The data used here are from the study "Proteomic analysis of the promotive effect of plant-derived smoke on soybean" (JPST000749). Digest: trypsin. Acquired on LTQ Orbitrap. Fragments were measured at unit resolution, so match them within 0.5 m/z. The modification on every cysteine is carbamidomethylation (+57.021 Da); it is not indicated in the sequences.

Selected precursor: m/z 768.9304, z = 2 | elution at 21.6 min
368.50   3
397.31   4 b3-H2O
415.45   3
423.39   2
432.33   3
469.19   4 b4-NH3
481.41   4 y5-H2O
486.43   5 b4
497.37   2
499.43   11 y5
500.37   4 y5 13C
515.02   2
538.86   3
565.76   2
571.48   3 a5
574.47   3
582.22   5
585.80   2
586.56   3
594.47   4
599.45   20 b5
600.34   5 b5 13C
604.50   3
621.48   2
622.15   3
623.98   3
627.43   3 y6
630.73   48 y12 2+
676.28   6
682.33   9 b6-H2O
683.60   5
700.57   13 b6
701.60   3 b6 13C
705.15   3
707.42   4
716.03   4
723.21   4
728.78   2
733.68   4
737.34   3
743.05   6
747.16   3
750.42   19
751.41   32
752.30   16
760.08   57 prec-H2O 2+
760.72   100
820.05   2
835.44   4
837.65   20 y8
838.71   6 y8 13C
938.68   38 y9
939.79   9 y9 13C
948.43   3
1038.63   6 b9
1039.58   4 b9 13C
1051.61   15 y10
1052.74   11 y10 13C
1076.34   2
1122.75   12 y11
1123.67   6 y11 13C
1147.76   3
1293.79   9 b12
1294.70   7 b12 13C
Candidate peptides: {"YNHAITPLKPSAPK": "firm, 99%"}
Elemental formula: C71H113N19O19
Precursor error: +0.2 ppm
Matched intensity: 55%
Bond coverage: 8 of 13
Measured neutral mass: 1535.846 Da
Residues whose order the peaks leave open: Y1-N2, P7-L8, P10-A12, P13-K14